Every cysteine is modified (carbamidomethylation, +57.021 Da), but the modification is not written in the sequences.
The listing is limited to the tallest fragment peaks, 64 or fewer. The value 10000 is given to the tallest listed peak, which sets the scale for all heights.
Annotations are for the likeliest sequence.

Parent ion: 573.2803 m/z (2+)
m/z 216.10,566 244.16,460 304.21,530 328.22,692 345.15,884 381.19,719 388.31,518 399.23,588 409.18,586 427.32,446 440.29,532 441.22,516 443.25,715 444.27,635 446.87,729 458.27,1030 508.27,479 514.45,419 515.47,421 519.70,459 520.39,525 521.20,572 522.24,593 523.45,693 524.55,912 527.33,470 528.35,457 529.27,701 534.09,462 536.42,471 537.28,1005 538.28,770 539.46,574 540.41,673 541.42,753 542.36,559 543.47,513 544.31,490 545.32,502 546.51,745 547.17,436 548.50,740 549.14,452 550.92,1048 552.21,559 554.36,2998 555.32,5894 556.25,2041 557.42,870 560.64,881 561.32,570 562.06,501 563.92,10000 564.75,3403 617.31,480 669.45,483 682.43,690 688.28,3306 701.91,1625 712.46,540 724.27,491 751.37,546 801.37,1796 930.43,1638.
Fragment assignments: 563.92 parent-H2O++; 688.28 y6; 554.36 b5-H2O; 801.37 y7; 930.43 y8; 458.27 b4; 345.15 b3; 216.10 b2; 304.21 y2
Best match: TNELNGNVER 90%
Backbone bonds with an ion: 4 of 9
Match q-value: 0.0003

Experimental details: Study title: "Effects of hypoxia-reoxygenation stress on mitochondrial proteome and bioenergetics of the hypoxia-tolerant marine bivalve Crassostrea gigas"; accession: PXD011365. Origin (species): Magallana gigas. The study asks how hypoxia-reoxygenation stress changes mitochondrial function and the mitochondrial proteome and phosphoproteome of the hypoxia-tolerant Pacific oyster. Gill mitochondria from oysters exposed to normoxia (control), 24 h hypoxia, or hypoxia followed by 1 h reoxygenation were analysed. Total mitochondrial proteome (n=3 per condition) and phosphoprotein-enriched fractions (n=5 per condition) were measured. The sample: material: gill mitochondria; extract: phosphoprotein-enriched mitochondrial proteins. The proteins were cleaved with trypsin. Fragment tolerance: 0.5 m/z.